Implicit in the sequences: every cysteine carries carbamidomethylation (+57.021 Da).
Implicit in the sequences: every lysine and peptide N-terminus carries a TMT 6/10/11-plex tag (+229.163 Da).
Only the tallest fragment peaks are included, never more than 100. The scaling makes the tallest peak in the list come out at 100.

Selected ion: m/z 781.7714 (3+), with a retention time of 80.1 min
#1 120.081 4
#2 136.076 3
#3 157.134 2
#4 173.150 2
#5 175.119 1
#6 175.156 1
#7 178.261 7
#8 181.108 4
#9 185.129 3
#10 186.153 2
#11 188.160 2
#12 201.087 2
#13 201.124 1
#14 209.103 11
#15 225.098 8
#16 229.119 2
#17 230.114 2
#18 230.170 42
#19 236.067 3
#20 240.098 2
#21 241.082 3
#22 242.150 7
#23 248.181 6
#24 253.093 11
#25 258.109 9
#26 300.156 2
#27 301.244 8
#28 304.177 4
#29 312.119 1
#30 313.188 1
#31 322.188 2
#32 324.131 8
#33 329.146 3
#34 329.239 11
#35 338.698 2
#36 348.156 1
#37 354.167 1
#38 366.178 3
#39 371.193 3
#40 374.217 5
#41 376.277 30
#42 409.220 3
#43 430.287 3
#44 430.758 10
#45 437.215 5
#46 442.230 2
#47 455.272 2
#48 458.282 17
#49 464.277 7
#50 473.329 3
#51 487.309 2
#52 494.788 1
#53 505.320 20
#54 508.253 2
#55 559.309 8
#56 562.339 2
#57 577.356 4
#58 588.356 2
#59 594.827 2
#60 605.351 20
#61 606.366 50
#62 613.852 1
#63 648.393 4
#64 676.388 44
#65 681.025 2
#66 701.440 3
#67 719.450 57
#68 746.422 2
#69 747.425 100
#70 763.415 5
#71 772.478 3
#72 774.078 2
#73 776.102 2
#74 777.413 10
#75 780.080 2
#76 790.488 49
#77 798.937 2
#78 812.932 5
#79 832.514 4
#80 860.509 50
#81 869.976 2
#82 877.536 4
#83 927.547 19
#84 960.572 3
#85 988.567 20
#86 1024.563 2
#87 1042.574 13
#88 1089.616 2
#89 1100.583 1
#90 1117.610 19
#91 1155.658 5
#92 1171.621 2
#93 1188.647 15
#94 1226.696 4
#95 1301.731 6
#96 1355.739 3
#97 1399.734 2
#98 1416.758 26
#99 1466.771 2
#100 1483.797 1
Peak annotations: 376.277 y1; 505.320 y2; 606.366 y3; 719.450 y4; 790.488 y5; 927.547 y6; 464.277 y6²⁺; 1042.574 y7; 1155.658 y8; 1226.696 y9; 613.852 y9²⁺; 1355.739 y10; 1483.797 y11; 798.937 y12²⁺; 869.976 y14²⁺; 329.239 b1; 458.282 b2; 605.351 b3; 676.388 b4; 747.425 b5; 860.509 b6; 988.567 b7; 1117.610 b8; 1188.647 b9; 1301.731 b10; 1416.758 b11; 777.413 b12²⁺; 812.932 b13²⁺; 487.309 y2-H2O; 588.356 y3-H2O; 701.440 y4-H2O; 772.478 y5-H2O; 455.272 y6-H2O²⁺; 1024.563 y7-H2O; 1466.771 y11-NH3; 1100.583 b8-NH3; 1171.621 b9-NH3; 1399.734 b11-NH3; 301.244 a1; 430.287 a2; 577.356 a3; 648.393 a4; 832.514 a6; 960.572 a7; 1089.616 a8; 776.102 parent-NH3³⁺; 157.134 internal-AL-CO; 181.108 internal-HA-CO; 185.129 internal-AL; 201.087 internal-EA; 201.124 internal-LD-CO; 209.103 internal-HA; 225.098 internal-DH-CO; 229.119 internal-LD; 230.114 internal-QE-CO; 240.098 internal-QE-H2O; 242.150 internal-LQ; 253.093 internal-DH; 258.109 internal-QE; 300.156 internal-ALD; 313.188 internal-ALQ; 322.188 internal-HAL; 324.131 internal-DHA; 329.146 internal-QEA; 348.156 internal-EFA; 366.178 internal-LDH; 371.193 internal-LQE; 437.215 internal-ALDH; 442.230 internal-ALQE; 120.081 immonium F; 230.170 intact tag
Top candidate: VEFAALQEALDHALTEK
Est. probability: 99%
Modified residues: only the fixed ones
Monoisotopic mass: 2342.2888 Da
Precursor error: +1.5 ppm
Intensity explained: 90%
Precursor neutral mass: 2342.292 Da
Order taken from the database: none

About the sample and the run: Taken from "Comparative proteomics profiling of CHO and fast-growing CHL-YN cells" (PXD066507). Sample: Cricetulus griseus. The sample: tmt channels: CHO-K1-IgG cells, CHL-YN-IgG cells, lung tissue (triplicates); fraction: 12. Enzymatic digestion was performed using trypsin. Run on Orbitrap Fusion Lumos, fragmented with HCD.